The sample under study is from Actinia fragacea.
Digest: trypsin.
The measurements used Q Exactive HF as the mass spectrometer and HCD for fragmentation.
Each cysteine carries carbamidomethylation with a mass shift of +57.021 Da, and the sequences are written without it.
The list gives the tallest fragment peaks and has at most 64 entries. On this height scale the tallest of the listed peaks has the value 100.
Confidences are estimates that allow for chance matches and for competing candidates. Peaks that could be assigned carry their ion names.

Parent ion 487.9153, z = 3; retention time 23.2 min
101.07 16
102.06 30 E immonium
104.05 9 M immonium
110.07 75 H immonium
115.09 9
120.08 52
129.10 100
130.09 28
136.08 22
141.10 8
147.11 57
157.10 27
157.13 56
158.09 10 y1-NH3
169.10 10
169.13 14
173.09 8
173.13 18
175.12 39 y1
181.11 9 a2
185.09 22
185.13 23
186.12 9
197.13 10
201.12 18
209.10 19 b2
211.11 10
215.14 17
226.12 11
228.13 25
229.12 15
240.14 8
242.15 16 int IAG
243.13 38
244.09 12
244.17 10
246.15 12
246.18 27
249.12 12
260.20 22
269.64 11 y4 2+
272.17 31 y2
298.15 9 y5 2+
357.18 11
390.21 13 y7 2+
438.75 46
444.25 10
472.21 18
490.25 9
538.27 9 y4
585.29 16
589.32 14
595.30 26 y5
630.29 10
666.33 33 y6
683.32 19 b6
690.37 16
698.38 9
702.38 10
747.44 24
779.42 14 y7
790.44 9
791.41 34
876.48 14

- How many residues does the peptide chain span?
  Residue count: 13.

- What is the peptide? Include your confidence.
  HALMTEIAGHEPR
Reliability: 0.99
Next best: n/a

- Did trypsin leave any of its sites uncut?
  The peptide contains none.